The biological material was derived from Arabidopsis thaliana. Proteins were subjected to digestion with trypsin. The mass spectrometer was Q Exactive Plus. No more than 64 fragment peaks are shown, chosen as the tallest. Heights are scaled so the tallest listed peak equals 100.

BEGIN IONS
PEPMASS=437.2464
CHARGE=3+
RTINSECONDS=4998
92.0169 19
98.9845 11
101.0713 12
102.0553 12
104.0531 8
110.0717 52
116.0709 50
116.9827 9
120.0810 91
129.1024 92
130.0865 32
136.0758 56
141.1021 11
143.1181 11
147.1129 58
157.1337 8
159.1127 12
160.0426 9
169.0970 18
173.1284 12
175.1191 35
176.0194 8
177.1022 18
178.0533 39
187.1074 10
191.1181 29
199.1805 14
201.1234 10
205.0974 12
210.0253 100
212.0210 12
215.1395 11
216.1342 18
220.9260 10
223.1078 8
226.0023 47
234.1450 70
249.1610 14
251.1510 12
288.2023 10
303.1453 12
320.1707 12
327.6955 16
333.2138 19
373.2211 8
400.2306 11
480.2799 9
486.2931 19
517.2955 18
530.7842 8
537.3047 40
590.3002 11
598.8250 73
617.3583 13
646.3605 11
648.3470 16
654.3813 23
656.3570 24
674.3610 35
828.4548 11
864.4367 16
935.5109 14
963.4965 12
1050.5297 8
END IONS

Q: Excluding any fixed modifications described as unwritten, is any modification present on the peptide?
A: No, there is none to report.

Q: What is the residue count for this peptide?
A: Residue count: 12.

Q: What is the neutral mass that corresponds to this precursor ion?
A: 1308.717 Da, where the mass equals 3 times (m/z − 1.00728).

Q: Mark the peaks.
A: y1-18 129.1024, immonium F 120.0810, y11^2 598.8250, y2 234.1450, y1 147.1129, immonium Y 136.0758, y5 537.3047, b6 674.3610, y1-17 130.0865, b6-18 656.3570, y3 333.2138, y10^2 517.2955, y2-18 216.1342, a2 249.1610, y4 480.2799

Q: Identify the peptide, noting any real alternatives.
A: LYRPGSVGFVSK
Estimated probability: 0.99

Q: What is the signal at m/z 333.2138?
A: You are looking at y3 at m/z 333.2138, which corresponds to the last 3 residues (VSK), charge 1+.

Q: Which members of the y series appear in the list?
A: y1, y2, y3, y4, y5, y10 and y11.